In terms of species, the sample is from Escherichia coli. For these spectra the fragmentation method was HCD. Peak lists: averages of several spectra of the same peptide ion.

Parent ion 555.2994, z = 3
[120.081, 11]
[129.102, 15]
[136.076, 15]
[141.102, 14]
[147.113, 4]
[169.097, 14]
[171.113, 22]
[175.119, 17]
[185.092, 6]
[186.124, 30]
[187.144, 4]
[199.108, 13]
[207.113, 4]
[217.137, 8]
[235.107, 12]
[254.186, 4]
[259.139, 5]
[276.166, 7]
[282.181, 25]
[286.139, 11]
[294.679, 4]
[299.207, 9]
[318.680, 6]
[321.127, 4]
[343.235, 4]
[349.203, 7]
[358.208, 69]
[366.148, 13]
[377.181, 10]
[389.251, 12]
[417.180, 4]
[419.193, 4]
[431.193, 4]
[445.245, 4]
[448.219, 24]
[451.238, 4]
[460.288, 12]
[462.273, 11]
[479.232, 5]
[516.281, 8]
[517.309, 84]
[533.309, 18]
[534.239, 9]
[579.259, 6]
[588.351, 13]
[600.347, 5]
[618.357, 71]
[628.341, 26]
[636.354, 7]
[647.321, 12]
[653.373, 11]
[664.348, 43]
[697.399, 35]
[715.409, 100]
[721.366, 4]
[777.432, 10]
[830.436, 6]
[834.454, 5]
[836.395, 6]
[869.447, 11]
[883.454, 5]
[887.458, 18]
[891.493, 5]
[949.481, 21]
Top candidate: [Carbamidomethyl]-IKYAMIGDPTGALTR [secure]
Share of listed intensity explained: 78% | Protein's organism: Escherichia coli
Peaks accounted for:
* 136.08 = imm. Y
* 141.10 = b2-H2O++
* 171.11 = b1
* 175.12 = y1
* 186.12 = y3-H2O++
* 199.11 = internal-PT
* 207.11 = internal-YA-CO
* 235.11 = internal-YA
* 259.14 = y2-NH3
* 276.17 = y2
* 282.18 = b2-NH3
* 286.14 = internal-IGD
* 299.21 = b2
* 349.20 = y7-H2O++
* 358.21 = y7++
* 366.15 = internal-YAM
* 389.25 = y3
* 417.18 = internal-MIGD
* 445.25 = b3-NH3
* 460.29 = y4
* 462.27 = b3
* 479.23 = internal-YAMI
* 516.28 = b4-NH3
* 517.31 = y5
* 533.31 = b4
* 600.35 = y6-H2O
* 618.36 = y6
* 636.35 = a5
* 647.32 = b5-NH3
* 664.35 = b5
* 697.40 = y7-H2O
* 715.41 = y7
* 777.43 = b6
* 830.44 = y8
* 834.45 = b7
* 869.45 = y9-H2O
* 887.46 = y9
* 949.48 = b8